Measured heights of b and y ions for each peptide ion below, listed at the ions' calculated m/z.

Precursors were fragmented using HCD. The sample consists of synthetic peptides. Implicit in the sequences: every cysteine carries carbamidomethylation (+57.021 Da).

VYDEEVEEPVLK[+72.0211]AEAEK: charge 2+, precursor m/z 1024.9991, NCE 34
<peaks>
147.113 [34] (y1)
263.139 [49] (b2)
276.155 [24] (y2)
347.193 [31] (y3)
378.166 [69] (b3)
476.235 [34] (y4)
547.272 [83] (y5)
636.251 [21] (b5)
747.388 [49] (y6)
860.472 [52] (y7)
1056.594 [100] (y9)
1185.636 [24] (y10)
1314.679 [49] (y11)
</peaks>

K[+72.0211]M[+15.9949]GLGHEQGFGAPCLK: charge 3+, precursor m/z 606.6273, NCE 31
<peaks>
147.113 [100] (y1)
260.197 [33] (y2)
294.662 [4] (y5²⁺)
348.159 [45] (b2)
356.676 [38] (b6²⁺)
396.707 [4] (y7²⁺)
405.180 [18] (b3)
421.197 [27] (b7²⁺)
425.218 [2] (y8²⁺)
485.227 [20] (b8²⁺)
513.737 [10] (b9²⁺)
575.286 [17] (b5)
615.782 [2] (b11²⁺)
650.809 [43] (y12²⁺)
651.301 [78] (b12²⁺)
707.351 [43] (y13²⁺)
712.345 [25] (b6)
735.862 [7] (y14²⁺)
841.387 [12] (b7)
849.429 [27] (y8)
977.487 [11] (y9)
1026.467 [1] (b9)
1230.557 [1] (b11)
1301.594 [32] (b12)
1413.694 [6] (y13)
</peaks>

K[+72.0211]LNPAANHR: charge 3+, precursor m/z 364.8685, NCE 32
<peaks>
156.593 [5] (y2²⁺)
175.119 [25] (y1)
213.614 [4] (y3²⁺)
263.155 [3] (b4²⁺)
284.651 [3] (y5²⁺)
298.674 [1] (b5²⁺)
312.178 [14] (y2)
314.207 [24] (b2)
333.178 [62] (y6²⁺)
390.199 [12] (y7²⁺)
426.221 [36] (y3)
428.250 [91] (b3)
446.741 [1] (y8²⁺)
497.258 [100] (y4)
525.303 [20] (b4)
568.295 [26] (y5)
596.340 [5] (b5)
665.348 [20] (y6)
667.377 [1] (b6)
779.391 [1] (y7)
</peaks>

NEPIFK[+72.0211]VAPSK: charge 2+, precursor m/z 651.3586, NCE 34
<peaks>
147.113 [28] (y1)
234.145 [10] (y2)
244.093 [38] (b2)
331.198 [75] (y3)
341.146 [11] (b3)
402.235 [48] (y4)
424.747 [3] (y7²⁺)
501.303 [29] (y5)
529.816 [37] (y9²⁺)
601.298 [2] (b5)
701.419 [30] (y6)
848.488 [100] (y7)
961.572 [23] (y8)
1058.625 [78] (y9)
</peaks>